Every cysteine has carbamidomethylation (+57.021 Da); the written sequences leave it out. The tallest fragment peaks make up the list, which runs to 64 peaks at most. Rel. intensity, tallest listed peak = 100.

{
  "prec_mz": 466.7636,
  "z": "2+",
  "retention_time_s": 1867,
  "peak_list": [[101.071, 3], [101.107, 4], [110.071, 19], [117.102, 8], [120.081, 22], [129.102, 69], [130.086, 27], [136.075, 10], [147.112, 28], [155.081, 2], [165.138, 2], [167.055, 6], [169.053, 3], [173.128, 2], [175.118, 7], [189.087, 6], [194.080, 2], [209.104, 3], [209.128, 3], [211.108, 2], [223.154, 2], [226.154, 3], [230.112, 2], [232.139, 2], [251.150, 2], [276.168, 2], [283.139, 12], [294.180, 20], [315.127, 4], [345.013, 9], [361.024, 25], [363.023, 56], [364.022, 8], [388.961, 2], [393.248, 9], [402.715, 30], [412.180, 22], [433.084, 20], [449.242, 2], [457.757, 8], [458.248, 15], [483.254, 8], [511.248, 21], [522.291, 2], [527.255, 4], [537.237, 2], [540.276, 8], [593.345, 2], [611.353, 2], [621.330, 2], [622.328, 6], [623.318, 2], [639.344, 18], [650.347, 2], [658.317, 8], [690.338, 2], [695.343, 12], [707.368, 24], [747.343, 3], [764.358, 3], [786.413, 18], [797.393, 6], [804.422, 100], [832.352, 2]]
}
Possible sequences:
- KPGQEVFK, 99%
Modifications: none
Formula: C43H69N11O12
Precursor error: -0.1 ppm
Share of listed intensity explained: 66%
Bonds covered: 7 of 7
Observed mass: 931.513 Da
Stretches of unproven order: none
Annotation:
m/z 101.071: immonium Q
m/z 101.107: a1
m/z 120.081: immonium F
m/z 129.102: y1-H2O
m/z 130.086: y1-NH3
m/z 147.112: y1
m/z 155.081: int(PG)
m/z 209.128: b2-NH3
m/z 226.154: b2
m/z 276.168: y2-H2O
m/z 283.139: int(PGQ)
m/z 294.180: y2
m/z 315.127: int(GQE)
m/z 393.248: y3
m/z 402.715: y7++
m/z 412.180: int(PGQE)
m/z 457.757: precursor-H2O++
m/z 458.248: precursor-NH3++
m/z 511.248: int(PGQEV)
m/z 522.291: y4
m/z 540.276: b5
m/z 611.353: a6
m/z 621.330: b6-H2O
m/z 639.344: b6
m/z 650.347: y5
m/z 658.317: int(PGQEVF)
m/z 690.338: y6-NH3
m/z 707.368: y6
m/z 786.413: b7
m/z 804.422: y7

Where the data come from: Taxonomy: Homo sapiens. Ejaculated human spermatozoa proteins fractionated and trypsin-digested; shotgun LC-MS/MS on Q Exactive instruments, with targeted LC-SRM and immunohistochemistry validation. The protease here was trypsin. The experiment used HCD for fragmentation.